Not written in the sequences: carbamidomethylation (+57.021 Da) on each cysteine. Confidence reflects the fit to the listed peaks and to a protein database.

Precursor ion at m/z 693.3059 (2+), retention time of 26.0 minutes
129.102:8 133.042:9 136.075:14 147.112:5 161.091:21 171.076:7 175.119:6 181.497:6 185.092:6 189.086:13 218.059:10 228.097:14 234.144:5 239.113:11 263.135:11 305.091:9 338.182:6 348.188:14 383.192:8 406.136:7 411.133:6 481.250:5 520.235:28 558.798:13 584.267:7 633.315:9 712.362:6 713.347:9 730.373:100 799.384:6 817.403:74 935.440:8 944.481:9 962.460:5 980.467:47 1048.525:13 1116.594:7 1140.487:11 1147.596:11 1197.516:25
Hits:
  TSGCYSPLGDNSK, 99%
Modifications: only the fixed ones
Elemental formula: C56H88N16O23S
Monoisotopic mass: 1384.5929 Da
Precursor error: +3.1 ppm
Share of listed intensity explained: 82%
Cleavages seen: 10 of 12
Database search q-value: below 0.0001
Species: Toxoplasma gondii
Measured neutral mass: 1384.597 Da
Residues whose order the peaks leave open: T1-S2, G9-D10
Ions assigned: 730.373 (y7), 817.403 (y8), 980.467 (y9), 520.235 (y5), 1197.516 (y11), 161.091 (a2), 228.097 (b3-18), 136.075 (imm Y), 348.188 (y3), 189.086 (b2), 1140.487 (y10), 218.059 (int. GC), 713.347 (y7-17), 633.315 (y6), 133.042 (imm C(cam)), 305.091 (int. SGC), 383.192 (int. PLGD), 129.102 (y1-18), 406.136 (b4), 584.267 (int. PLGDNS), 171.076 (b2-18), 712.362 (y7-18), 411.133 (int. CYS), 185.092 (int. SP), 799.384 (y8-18), 962.460 (y9-18), 234.144 (y2), 147.112 (y1)

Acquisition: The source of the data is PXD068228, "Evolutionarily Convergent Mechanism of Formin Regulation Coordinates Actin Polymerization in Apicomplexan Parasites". Sample source (organism): Toxoplasma gondii ME49. The sample: strain: ME49; extract: in-gel tryptic digest. Proteins were digested with trypsin. Analysis was carried out on Orbitrap Eclipse.